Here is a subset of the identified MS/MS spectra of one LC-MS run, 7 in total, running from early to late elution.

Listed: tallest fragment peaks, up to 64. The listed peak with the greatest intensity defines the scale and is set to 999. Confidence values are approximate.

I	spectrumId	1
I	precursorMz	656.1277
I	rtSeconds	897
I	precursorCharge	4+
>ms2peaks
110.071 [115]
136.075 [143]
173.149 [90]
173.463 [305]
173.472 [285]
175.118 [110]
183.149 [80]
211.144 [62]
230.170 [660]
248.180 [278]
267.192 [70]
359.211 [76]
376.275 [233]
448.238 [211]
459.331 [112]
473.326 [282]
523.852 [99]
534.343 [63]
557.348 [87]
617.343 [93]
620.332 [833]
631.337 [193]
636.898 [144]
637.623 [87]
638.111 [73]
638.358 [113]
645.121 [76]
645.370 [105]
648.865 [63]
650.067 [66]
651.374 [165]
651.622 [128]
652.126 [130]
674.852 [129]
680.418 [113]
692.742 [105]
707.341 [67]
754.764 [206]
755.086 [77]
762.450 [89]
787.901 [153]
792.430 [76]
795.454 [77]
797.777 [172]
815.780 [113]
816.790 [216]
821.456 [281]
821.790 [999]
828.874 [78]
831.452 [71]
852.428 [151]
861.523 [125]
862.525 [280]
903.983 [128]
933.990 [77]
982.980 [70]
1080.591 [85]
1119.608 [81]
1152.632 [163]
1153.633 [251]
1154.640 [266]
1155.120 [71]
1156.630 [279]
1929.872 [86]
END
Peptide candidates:
- (tmt)-EGEEK(tmt)TESPEEALK(tmt)K(tmt) isolated at M+1, probability 0.99
Peak assignments: 230.170 [whole tag], 359.211 [b1], 376.275 [y1], 459.331 [y4 2+], 523.852 [y5 2+], 631.337 [b7 2+], 636.898 [y7 2+], 651.374 [prec-H2O 4+], 651.622 [prec-NH3 4+], 674.852 [b8 2+], 680.418 [y8 2+], 692.742 [y12 3+], 754.764 [y14 3+], 787.901 [b10 2+], 795.454 [y10 2+], 852.428 [b11 2+]

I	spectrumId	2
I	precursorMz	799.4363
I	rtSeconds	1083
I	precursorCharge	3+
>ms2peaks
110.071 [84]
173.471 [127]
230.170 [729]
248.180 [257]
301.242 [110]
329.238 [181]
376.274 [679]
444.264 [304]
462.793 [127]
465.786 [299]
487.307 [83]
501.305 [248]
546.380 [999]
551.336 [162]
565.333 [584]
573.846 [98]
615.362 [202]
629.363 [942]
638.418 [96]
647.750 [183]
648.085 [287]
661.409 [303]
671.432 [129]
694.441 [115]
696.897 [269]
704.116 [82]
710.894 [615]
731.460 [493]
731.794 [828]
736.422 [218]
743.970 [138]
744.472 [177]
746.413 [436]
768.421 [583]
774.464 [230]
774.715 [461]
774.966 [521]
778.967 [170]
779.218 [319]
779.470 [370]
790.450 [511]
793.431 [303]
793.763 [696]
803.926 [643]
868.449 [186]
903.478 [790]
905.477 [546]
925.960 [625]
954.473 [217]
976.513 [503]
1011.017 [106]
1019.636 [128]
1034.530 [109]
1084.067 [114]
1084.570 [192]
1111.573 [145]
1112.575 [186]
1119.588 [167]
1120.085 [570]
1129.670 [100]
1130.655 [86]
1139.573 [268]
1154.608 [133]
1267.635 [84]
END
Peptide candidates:
- (tmt)-VDK(tmt)EAQQYADEN(deam)GIK(tmt), probability 0.99
Peak assignments: 230.170 [whole tag], 301.242 [a1], 329.238 [b1], 376.274 [y1], 444.264 [b2], 465.786 [b4 2+], 487.307 [K(tmt)E internal], 501.305 [b5 2+], 546.380 [y3], 565.333 [b6 2+], 629.363 [b7 2+], 661.409 [y4], 710.894 [b8 2+], 746.413 [b9 2+], 790.450 [y5], 793.431 [prec-H2O 3+], 793.763 [prec-NH3 3+], 803.926 [b10 2+], 868.449 [b11 2+], 905.477 [y6], 925.960 [b12 2+], 954.473 [b13 2+], 976.513 [y7], 1011.017 [b14 2+], 1034.530 [y14 2+], 1129.670 [b6], 1139.573 [y8], 1267.635 [y9]

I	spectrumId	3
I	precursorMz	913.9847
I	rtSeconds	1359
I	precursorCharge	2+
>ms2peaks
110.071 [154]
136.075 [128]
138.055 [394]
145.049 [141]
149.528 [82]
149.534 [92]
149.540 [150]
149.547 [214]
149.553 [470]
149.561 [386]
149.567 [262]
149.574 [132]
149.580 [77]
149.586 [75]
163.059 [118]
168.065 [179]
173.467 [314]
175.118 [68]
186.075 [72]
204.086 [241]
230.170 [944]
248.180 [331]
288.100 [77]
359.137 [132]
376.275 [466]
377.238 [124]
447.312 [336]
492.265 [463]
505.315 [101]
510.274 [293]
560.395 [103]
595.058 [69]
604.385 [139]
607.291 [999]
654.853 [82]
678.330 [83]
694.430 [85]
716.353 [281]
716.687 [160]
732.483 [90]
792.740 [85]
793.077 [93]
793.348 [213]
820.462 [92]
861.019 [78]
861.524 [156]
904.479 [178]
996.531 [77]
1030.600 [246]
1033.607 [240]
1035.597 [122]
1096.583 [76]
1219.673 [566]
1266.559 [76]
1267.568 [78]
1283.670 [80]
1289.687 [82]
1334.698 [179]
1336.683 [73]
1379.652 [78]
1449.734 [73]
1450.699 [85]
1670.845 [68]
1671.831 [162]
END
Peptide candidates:
- (tmt)-FDN(deam)ADTAETAIAK(tmt) isolated at M+1, probability 0.90
Peak assignments: 230.170 [whole tag], 376.275 [y1], 377.238 [b1], 447.312 [y2], 492.265 [b2], 560.395 [y3], 607.291 [b3], 678.330 [b4], 732.483 [y5], 793.348 [b5], 861.524 [y6], 904.479 [prec-H2O 2+], 1033.607 [y8], 1219.673 [y10], 1266.559 [b10], 1267.568 [b10 13C], 1334.698 [y11], 1379.652 [b11], 1449.734 [y12], 1450.699 [b12]

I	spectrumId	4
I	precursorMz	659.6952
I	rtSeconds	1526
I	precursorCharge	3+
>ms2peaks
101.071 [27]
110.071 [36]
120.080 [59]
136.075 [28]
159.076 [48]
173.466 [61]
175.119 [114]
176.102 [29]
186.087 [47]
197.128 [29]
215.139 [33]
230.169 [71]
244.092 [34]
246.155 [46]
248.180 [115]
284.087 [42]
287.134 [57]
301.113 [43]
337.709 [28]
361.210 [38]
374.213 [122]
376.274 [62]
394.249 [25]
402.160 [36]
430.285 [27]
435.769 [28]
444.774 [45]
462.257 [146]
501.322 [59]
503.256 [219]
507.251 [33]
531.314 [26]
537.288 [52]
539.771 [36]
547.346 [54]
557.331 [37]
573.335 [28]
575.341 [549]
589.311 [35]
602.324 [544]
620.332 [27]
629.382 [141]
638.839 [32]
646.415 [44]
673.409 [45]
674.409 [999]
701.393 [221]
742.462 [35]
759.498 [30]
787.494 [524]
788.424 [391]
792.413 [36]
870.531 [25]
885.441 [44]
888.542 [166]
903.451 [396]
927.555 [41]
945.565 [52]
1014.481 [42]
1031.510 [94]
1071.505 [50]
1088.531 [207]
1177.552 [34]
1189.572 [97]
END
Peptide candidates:
- (tmt)-MTIVLTGQDSVVEQAR isolated at M+1, probability 0.99
Peak assignments: 101.071 [imm Q], 159.076 [TG internal], 175.119 [y1], 186.087 [GQ internal], 197.128 [TI-H2O internal], 215.139 [TI internal], 230.169 [whole tag], 244.092 [QD internal], 246.155 [y2], 287.134 [TGQ internal], 301.113 [GQD internal], 361.210 [b1], 374.213 [y3], 402.160 [TGQD internal], 462.257 [b2], 503.256 [y4], 507.251 [y9-H2O 2+], 547.346 [a3], 557.331 [b3-H2O], 575.341 [b3], 602.324 [y5], 646.415 [a4], 674.409 [b4], 701.393 [y6], 759.498 [a5], 787.494 [b5], 788.424 [y7], 870.531 [b6-H2O], 885.441 [y8-H2O], 888.542 [b6], 903.451 [y8], 927.555 [b7-H2O], 945.565 [b7], 1014.481 [y9-NH3], 1031.510 [y9], 1071.505 [y10-NH3], 1088.531 [y10], 1189.572 [y11]

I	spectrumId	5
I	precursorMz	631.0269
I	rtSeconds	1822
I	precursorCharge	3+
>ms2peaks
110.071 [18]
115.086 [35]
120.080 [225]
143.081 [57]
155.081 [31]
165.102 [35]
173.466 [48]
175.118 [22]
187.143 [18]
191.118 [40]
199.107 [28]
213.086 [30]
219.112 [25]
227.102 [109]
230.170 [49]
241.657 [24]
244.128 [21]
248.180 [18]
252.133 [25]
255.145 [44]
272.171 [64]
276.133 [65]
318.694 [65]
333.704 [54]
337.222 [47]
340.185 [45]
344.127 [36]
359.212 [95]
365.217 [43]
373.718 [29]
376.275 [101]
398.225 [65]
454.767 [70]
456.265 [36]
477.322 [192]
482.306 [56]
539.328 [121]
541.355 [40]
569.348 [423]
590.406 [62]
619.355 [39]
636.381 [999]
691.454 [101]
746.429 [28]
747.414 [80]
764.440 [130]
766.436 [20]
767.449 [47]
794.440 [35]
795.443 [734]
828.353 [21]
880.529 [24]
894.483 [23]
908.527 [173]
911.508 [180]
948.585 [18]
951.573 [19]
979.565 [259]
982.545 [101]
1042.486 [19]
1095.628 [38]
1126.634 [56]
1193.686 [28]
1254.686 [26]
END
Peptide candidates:
- (tmt)-EPLPELAFQPGPLPR isolated at M+1, probability 0.99
Peak assignments: 120.080 [imm F], 155.081 [PG internal], 175.118 [y1], 191.118 [AF-CO internal], 199.107 [PE-CO internal], 219.112 [AF internal], 227.102 [PE internal], 230.170 [whole tag], 241.657 [y4 2+], 252.133 [PGP internal], 255.145 [y2-NH3], 272.171 [y2], 276.133 [FQ internal], 318.694 [y6 2+], 340.185 [LPE internal], 359.212 [b1], 365.217 [PGPL internal], 456.265 [b2], 482.306 [y4], 539.328 [y5], 541.355 [a3], 569.348 [b3], 619.355 [y6-NH3], 636.381 [y6], 747.414 [y7-NH3], 764.440 [y7], 766.436 [y14 2+], 767.449 [a5], 795.443 [b5], 880.529 [a6], 894.483 [y8-NH3], 908.527 [b6], 911.508 [y8], 951.573 [a7], 979.565 [b7], 982.545 [y9], 1095.628 [y10], 1126.634 [b8], 1254.686 [b9]

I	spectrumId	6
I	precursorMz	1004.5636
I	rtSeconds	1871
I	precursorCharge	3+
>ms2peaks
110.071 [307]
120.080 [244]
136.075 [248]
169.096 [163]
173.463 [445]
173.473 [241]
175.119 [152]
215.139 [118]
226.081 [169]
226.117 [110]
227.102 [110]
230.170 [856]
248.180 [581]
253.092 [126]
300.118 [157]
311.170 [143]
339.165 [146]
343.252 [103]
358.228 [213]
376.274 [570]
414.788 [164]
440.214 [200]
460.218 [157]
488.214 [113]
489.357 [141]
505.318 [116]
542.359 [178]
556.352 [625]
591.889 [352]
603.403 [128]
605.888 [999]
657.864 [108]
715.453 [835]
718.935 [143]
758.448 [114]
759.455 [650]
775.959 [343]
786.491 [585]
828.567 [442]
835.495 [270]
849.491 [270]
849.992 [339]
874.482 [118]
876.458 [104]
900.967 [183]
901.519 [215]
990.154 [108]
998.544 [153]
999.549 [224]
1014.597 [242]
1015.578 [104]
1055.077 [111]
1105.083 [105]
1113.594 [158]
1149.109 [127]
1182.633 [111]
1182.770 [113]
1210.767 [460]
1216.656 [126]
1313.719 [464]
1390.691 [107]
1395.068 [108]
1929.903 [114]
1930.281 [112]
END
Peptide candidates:
- (tmt)-QLK(tmt)PWVPEGGFPSDLDAPLEK(tmt) isolated at M+1, probability 0.99
Peak assignments: 120.080 [imm F], 169.096 [AP internal], 227.102 [PE internal], 230.170 [whole tag], 300.118 [PSD internal], 358.228 [b1], 376.274 [y1], 414.788 [b3 2+], 488.214 [PEGGF internal], 505.318 [y2], 556.352 [b5 2+], 605.888 [b6 2+], 715.453 [y4], 718.935 [b8 2+], 775.959 [b10 2+], 786.491 [y5], 828.567 [b3], 849.491 [b11 2+], 849.992 [b11 2+ 13C], 900.967 [y15 2+], 901.519 [y6], 998.544 [prec-NH3 3+], 1014.597 [y7], 1182.770 [a6], 1210.767 [b6], 1216.656 [y9], 1313.719 [y10]

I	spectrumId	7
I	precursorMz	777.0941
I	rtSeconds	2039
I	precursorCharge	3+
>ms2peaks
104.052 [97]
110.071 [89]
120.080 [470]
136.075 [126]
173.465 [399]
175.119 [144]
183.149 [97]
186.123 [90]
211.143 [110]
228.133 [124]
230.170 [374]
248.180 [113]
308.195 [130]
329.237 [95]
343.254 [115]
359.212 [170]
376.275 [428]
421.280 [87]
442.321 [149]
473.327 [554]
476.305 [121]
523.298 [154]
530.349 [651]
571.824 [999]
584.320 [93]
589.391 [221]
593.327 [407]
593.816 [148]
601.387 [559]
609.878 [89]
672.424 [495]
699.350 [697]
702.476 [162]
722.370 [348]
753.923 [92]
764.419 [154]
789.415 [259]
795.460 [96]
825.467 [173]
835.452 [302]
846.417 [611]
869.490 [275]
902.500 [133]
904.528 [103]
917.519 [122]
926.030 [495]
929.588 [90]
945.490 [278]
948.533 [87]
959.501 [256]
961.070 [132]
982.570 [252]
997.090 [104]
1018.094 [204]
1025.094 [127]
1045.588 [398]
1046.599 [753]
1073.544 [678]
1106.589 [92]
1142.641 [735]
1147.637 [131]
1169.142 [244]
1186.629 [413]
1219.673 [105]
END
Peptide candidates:
- (tmt)-EPQDFLNLPPLLEGC(cam)K(tmt) isolated at M+1, probability 0.99
Peak assignments: 120.080 [imm F], 183.149 [LP-CO internal], 211.143 [LP internal], 228.133 [LN internal], 230.170 [whole tag], 308.195 [LPP internal], 359.212 [b1], 376.275 [y1], 421.280 [LPPL internal], 523.298 [y7 2+], 571.824 [y8 2+], 584.320 [b3], 593.327 [y3], 699.350 [b4], 722.370 [y4], 835.452 [y5], 846.417 [b5], 948.533 [y6], 959.501 [b6], 1045.588 [y7], 1046.599 [y7 13C], 1073.544 [b7], 1142.641 [y8], 1186.629 [b8]

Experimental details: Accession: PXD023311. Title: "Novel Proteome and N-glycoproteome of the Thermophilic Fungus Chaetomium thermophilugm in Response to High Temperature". Origin (species): Thermochaetoides thermophila. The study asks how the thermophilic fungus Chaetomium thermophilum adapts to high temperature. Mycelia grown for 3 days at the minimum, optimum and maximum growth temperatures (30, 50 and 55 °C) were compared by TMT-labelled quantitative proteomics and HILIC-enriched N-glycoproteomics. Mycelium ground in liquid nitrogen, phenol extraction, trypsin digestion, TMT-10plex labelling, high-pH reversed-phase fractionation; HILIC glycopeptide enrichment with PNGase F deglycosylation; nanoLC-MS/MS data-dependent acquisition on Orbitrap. The sample: strain: CGMCC 3.17990; material: mycelium; medium: CCM medium; time: 3 days growth; temperature: 30, 50 and 55 °C mixed in one TMT set; fraction: 5. The proteins underwent trypsin digestion. Instrument: Q Exactive Plus, HCD.